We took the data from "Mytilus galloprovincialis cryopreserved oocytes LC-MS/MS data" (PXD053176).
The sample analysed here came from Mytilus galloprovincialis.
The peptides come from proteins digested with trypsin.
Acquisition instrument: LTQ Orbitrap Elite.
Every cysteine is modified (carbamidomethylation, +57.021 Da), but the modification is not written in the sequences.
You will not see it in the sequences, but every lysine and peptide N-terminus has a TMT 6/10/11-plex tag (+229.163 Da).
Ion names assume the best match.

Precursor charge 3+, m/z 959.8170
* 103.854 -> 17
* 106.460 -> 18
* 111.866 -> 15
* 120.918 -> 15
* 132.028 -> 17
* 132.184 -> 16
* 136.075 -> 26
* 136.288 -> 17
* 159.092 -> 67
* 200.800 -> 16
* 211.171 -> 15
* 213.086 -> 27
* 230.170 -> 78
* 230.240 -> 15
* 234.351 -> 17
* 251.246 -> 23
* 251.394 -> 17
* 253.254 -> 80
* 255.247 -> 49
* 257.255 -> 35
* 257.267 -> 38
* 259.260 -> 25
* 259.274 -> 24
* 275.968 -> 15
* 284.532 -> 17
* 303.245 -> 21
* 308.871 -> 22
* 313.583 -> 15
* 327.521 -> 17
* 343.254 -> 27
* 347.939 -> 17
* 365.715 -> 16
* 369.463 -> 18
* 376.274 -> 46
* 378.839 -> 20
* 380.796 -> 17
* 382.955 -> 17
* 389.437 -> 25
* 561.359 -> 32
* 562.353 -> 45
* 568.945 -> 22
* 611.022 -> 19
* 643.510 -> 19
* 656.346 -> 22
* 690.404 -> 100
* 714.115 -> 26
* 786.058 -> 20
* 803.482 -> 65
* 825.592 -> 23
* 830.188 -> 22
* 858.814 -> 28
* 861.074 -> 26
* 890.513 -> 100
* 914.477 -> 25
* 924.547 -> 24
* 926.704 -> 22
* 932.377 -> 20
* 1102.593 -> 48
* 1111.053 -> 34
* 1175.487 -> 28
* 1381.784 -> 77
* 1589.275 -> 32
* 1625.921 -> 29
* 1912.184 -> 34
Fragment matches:
376.274,y1 +K
562.353,y2 +W
343.254,b1 +L
561.359,b3 +AF
690.404,b4 +E
803.482,b5 +L
890.513,b6 +S
1102.593,b8 +PD
136.075,Imm-Y
159.092,Imm-W
230.170,whole tag
Candidates, best first:
  LAFELSPDWQIDYESYEWK | very likely
Modified residues: only the fixed ones | Calculated monoisotopic mass: 2876.4315 Da | Matched intensity: 33% | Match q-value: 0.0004 | Measured neutral mass: 2876.429 Da | Order not fixed by the main ion series: A2-F3, P7-D8, W9-E17